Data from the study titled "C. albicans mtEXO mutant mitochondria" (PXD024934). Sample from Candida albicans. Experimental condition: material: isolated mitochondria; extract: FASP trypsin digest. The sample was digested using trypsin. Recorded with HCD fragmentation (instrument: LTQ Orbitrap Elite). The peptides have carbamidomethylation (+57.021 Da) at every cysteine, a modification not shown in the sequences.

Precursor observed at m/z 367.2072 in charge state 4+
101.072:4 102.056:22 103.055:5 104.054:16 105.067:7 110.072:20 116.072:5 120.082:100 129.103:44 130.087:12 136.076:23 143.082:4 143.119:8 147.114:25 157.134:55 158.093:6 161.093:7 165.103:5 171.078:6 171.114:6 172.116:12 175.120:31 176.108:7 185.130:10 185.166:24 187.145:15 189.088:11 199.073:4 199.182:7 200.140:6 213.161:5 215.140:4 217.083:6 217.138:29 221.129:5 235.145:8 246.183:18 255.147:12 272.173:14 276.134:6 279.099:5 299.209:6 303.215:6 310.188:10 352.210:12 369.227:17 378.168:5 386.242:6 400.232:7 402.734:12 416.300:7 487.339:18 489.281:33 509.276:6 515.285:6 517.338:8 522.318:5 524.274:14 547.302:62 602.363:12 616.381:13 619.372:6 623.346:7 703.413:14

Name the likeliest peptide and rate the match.
KAVSEFTSEAIKR (confidence 0.99)

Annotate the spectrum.
- y1, 175.120
- y2, 303.215
- y3, 416.300
- y4, 487.339
- y5, 616.381
- y6, 703.413
- y6^2, 352.210
- y6^3, 235.145
- y7^2, 402.734
- b2, 200.140
- b3, 299.209
- b4, 386.242
- b5, 515.285
- y1-NH3, 158.093
- EFT internal, 378.168
- imm E, 102.056
- imm F, 120.082

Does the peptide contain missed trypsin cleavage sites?
The peptide has 2, after K1 and K12.